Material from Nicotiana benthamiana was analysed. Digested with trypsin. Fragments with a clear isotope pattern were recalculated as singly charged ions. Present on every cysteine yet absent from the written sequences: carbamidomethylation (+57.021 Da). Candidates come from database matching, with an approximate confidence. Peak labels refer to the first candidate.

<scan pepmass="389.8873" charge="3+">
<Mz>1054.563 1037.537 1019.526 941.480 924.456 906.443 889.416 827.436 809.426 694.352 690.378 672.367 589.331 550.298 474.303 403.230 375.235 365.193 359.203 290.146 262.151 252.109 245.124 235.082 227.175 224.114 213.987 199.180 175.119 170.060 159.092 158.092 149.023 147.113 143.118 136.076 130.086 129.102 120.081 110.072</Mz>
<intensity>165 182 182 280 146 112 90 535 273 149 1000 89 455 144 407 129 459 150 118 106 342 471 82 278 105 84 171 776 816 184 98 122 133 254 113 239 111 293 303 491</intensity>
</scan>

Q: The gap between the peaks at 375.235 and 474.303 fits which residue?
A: The residue matching the gap of 99.068 is valine (V), residue mass 99.068.

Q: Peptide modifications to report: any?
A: None to report.

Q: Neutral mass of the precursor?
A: 1166.640 Da, which is the difference m/z − 1.00728 multiplied by 3.

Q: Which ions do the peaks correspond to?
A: y1 at 175.119 | y2 at 262.151 | y3 at 375.235 | y4 at 474.303 | y5 at 589.331 | y6 at 690.378 | y7 at 827.436 | y8 at 941.480 | y9 at 1054.563 | b2 at 227.175 | b6 at 694.352 | y1-NH3 at 158.092 | y2-NH3 at 245.124 | y6-H2O at 672.367 | y7-H2O at 809.426 | y8-NH3 at 924.456 | y9-NH3 at 1037.537 | a2 at 199.180 | NH-CO internal at 224.114 | NH internal at 252.109 | LNH internal at 365.193 | H immonium at 110.072

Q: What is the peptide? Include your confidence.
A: LLNHTDVLSR (0.99)